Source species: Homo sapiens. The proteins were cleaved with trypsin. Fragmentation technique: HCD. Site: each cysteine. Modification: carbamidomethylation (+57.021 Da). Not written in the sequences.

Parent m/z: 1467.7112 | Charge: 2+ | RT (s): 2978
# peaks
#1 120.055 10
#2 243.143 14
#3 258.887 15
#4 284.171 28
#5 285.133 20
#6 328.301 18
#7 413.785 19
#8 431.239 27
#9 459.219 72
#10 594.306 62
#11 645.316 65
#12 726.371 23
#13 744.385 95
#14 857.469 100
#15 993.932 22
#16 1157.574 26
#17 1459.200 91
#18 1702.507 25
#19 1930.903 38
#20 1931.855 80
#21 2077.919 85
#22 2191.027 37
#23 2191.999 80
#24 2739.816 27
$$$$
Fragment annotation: 284.171 [y2]; 431.239 [y3]; 594.306 [y4]; 2191.027 [y19]; 243.143 [b2]; 459.219 [b4]; 645.316 [b6]; 744.385 [b7]; 857.469 [b8]; 726.371 [b7-18]; 1459.200 [prec-17^2]; 285.133 [FH internal]
Suggested sequence: KNTDSVVIFSGEGSDELTQGYIYFHK
Confidence in the match: fairly high, 90%
Next best: none
Modifications: none | Calculated monoisotopic mass: 2933.4083 Da | Error: -0.2 ppm | Intensity explained: 59% | Bond coverage: 8 of 25 | From protein: Asparagine synthetase [glutamine-hydrolyzing] (ASNS, P08243) | Protein positions: 354-379 | Measured neutral mass: 2933.408 Da | Stretches of unproven order: K1-N2, T3-D4, S5-V6, F9-I22, H25-K26